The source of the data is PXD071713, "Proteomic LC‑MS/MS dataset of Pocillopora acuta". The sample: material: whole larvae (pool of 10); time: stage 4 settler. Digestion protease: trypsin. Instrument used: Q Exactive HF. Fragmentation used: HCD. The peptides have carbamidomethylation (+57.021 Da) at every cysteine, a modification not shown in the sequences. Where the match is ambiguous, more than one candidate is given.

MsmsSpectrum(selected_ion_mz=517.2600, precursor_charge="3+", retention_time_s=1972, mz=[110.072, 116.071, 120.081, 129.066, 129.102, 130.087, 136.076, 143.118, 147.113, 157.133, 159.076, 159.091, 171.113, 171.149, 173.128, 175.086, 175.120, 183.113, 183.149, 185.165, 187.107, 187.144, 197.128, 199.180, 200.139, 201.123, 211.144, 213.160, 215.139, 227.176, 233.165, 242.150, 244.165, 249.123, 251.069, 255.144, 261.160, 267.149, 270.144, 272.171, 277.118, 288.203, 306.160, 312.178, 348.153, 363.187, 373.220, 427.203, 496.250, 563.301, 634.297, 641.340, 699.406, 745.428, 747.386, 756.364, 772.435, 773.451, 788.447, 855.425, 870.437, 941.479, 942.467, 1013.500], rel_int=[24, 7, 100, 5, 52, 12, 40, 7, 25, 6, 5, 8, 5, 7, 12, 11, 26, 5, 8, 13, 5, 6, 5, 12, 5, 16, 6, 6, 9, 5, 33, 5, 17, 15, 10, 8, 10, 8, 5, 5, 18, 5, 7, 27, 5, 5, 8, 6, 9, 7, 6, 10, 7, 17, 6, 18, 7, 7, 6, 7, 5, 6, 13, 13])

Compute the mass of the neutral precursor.
Taking the proton mass 1.00728 off the m/z and then multiplying by 3 gives 1548.758 Da.

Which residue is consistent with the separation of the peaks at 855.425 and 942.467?
They sit 87.042 apart, and that matches serine (S) (residue mass 87.032).

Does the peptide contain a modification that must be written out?
No modification to report.

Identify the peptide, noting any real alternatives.
* IFFEASVDTIDHR - 0.99

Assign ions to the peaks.
y1 (175.120), y2 (312.178), y3 (427.203), y5 (641.340), y6 (756.364), y7 (855.425), y8 (942.467), y9 (1013.500), b2 (261.160), a2 (233.165), internal-FEA (348.153), imm H (110.072), imm F (120.081)

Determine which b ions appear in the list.
b2.

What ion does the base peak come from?
m/z 120.081 is assigned as imm F, that is, the immonium ion of phenylalanine.